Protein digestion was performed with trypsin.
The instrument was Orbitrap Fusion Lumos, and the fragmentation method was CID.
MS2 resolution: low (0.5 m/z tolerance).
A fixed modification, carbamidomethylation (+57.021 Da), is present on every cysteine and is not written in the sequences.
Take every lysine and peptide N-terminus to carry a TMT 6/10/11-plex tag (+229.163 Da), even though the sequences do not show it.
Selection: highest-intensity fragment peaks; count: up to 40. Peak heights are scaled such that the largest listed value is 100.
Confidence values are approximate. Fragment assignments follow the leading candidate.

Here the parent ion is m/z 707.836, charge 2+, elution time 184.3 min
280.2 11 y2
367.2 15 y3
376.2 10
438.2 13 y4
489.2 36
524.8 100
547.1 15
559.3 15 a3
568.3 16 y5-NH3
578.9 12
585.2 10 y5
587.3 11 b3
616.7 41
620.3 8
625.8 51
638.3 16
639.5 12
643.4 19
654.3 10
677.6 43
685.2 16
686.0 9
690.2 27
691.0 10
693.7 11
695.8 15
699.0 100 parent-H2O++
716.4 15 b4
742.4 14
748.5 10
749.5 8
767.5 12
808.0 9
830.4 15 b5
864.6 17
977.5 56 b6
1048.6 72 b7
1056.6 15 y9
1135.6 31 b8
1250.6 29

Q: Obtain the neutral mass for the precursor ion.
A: From (m/z − 1.00728) × 2 we get 1413.657 Da.

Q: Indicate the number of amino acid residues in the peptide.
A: It contains 10 residues.

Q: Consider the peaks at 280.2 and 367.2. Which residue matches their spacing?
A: The spacing of 87.0 matches serine (S), whose residue mass is 87.0.

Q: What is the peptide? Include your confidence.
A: {"EEVENFASNF": 0.99}